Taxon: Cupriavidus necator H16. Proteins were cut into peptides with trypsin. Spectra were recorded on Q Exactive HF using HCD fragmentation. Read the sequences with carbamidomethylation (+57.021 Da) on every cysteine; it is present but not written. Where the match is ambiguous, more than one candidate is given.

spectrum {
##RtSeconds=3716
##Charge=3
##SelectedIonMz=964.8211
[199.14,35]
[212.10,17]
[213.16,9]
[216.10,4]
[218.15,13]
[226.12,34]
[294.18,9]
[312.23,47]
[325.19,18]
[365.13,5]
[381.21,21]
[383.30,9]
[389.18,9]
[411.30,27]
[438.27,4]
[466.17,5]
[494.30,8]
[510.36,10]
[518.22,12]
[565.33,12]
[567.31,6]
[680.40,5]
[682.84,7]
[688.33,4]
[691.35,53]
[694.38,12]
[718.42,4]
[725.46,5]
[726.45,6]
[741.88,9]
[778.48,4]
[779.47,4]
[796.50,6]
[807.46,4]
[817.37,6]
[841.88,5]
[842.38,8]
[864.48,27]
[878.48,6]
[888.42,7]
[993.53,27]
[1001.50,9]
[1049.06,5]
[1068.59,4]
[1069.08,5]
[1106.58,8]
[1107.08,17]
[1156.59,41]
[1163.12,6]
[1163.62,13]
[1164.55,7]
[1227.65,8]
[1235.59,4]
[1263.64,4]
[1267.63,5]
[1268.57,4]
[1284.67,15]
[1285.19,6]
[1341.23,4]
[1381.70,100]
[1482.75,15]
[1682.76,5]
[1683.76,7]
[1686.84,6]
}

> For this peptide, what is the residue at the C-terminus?
That is lysine (K).

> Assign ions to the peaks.
ion	m/z
y2 +AK	218.15
y3 +Y	381.21
y4 +L	494.30
y5 +A	565.33
y6 +E	694.38
y7 +L	807.46
y8 +G	864.48
y9 +E	993.53
y10 +Y	1156.59
y12 +PQ	1381.70
y12(2+)	691.35
y13 +T	1482.75
y13(2+)	741.88
y15 +GF	1686.84
b2 +VV	199.14
b3 +L	312.23
b4 +V	411.30
b5 +V	510.36
b7 +NT	725.46
b8 +A	796.50
b12	1263.64
y11-17	1267.63
y12-17(2+)	682.84
b8-18	778.48
b8-17	779.47
a4	383.30
internal-VL	213.16
internal-NT	216.10
internal-PQ	226.12
internal-CGF	365.13
internal-PQY	389.18
internal-CGFT	466.17
internal-PQYE	518.22
internal-PQYEGL	688.33

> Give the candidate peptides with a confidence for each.
VVLVVNTASYCGFTPQYEGLEALYAK 0.99